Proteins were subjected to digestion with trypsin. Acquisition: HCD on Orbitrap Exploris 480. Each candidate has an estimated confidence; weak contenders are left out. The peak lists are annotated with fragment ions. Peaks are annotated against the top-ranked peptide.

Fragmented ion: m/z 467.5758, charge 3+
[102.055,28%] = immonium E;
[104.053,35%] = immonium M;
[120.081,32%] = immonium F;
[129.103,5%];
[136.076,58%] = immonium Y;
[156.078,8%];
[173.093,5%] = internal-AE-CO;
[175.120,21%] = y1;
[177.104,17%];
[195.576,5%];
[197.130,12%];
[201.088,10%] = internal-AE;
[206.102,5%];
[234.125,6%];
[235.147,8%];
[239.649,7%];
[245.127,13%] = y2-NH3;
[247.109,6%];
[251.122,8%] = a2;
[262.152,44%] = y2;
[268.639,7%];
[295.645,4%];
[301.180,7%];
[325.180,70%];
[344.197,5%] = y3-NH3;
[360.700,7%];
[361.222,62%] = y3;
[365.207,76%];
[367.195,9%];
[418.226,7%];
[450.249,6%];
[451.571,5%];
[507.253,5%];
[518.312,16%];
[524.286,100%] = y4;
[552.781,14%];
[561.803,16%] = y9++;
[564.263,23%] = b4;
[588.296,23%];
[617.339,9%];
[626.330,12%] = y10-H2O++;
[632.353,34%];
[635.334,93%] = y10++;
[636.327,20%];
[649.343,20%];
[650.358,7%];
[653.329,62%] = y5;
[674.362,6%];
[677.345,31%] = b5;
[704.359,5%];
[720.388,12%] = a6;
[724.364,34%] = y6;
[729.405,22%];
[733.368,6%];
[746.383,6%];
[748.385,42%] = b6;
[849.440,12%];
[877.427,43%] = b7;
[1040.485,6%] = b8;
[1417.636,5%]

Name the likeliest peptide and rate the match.
MFREIAEYVSR
Assignment confidence: very high, 99%

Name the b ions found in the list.
b4, b5, b6, b7 and b8.

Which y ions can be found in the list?
y1, y2, y3, y4, y5, y6, y9 and y10.

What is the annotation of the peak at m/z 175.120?
The signal at m/z 175.120 corresponds to y1, namely the last residue (R), charge 1+.

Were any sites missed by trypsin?
1 left uncut: after R3.